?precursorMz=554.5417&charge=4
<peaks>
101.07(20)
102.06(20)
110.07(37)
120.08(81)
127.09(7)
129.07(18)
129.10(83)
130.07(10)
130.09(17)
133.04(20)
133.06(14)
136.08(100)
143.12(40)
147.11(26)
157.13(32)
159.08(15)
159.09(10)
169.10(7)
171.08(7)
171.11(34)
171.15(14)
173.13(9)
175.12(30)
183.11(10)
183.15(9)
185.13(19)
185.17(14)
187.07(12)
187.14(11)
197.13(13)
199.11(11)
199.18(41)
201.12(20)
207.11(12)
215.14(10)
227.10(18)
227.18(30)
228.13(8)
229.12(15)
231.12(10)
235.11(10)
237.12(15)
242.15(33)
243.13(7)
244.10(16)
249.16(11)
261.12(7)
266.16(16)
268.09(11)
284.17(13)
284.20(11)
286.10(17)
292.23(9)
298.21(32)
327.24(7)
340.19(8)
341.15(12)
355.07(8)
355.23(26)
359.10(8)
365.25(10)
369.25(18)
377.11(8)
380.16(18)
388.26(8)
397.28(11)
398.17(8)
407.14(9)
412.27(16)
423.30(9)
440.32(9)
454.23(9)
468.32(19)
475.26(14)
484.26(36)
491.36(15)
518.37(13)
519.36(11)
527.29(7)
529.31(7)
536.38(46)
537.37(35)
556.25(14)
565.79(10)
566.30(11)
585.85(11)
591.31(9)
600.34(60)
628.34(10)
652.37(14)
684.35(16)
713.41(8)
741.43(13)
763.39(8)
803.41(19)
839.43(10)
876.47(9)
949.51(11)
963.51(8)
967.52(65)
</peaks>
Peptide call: LLAVAIGADC[+57.0215]TYPELTDKHK
Probability correct: 99%
Error: +1.0 ppm | Matched intensity: 43% | Protein: Exosome complex exonuclease RRP44 (DIS3, Q9Y2L1) | Measured neutral mass: 2214.138 Da
Interpreted peaks: imm(E) (102.06), imm(H) (110.07), y1-H2O (129.10), y1-NH3 (130.09), imm(C(cam)) (133.04), imm(Y) (136.08), y1 (147.11), a2 (199.18), b2 (227.18), int. AVA (242.15), y2-H2O (266.16), y2 (284.17), int. LAV (284.20), b3 (298.21), int. PEL (340.19), int. LAVA (355.23), int. DC[+57.0215]T-H2O (359.10), int. DC[+57.0215]T (377.11), b4 (397.28), y3 (412.27), a5 (440.32), b5 (468.32), y8-H2O 2+ (475.26), y8 2+ (484.26), y4 (527.29), y9 2+ (565.79), y9 2+ iso1 (566.30), y5 (628.34), int. PELTDK (684.35), y6 (741.43), y8-H2O (949.51), y8 (967.52)

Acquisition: Sample origin: Homo sapiens. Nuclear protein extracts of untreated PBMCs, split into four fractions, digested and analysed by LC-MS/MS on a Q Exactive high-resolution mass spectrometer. Sample details: material: peripheral blood mononuclear cells; treatment: untreated control; extract: nuclear proteins; method: Q Exactive LC-MS/MS. enzyme=trypsin. Acquired with HCD fragmentation.